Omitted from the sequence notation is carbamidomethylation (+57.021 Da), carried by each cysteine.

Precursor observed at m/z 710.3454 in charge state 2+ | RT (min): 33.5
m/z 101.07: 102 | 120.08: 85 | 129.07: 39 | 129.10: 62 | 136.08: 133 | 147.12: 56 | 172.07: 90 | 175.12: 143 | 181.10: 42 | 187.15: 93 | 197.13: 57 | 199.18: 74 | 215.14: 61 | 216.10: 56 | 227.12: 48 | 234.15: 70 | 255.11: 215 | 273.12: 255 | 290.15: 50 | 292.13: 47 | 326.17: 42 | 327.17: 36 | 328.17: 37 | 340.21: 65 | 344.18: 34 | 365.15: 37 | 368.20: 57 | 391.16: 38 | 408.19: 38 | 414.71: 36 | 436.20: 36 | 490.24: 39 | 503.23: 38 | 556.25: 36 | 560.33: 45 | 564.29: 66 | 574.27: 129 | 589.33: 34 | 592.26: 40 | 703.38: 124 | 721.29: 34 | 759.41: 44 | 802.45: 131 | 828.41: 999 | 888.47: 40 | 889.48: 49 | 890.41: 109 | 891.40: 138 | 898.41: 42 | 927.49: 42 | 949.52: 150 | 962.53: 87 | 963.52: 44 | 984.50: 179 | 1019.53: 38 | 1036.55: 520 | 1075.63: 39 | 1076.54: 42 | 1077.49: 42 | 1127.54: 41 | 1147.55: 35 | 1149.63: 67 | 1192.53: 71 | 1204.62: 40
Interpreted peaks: {"y1 +R": 175.12, "y2 +D": 290.15, "y7": 828.41, "y7++": 414.71, "y8 +V": 927.49, "y9 +G": 984.50, "y10 +Y": 1147.55, "y10++": 574.27, "b2 +GA": 129.07, "b3 +S": 216.10, "b4 +G": 273.12, "b7 +YGV": 592.26, "b4-H2O": 255.11, "a2": 101.07, "a7": 564.29, "int. VP": 197.13, "int. SGYG": 365.15, "Imm-Y": 136.08}
Proposed peptides: {"GASGYGVPGPTWDR": "confident"}
Modified residues: none
Calculated mass: 1418.6579 Da
Precursor mass error: +12.9 ppm
Intensity explained: 45%
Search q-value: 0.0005
Protein: ATP-dependent RNA helicase A (DHX9, Q08211)
Location: 128-141
Taxon: Homo sapiens
Neutral mass: 1418.676 Da
Order not shown by the fragments: G1-A2, P8-W12

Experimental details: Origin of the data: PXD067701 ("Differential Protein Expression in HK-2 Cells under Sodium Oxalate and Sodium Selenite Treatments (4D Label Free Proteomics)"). The sample under study is from Homo sapiens. The proteins had been digested by trypsin. Instrument: Q Exactive; fragmentation: HCD.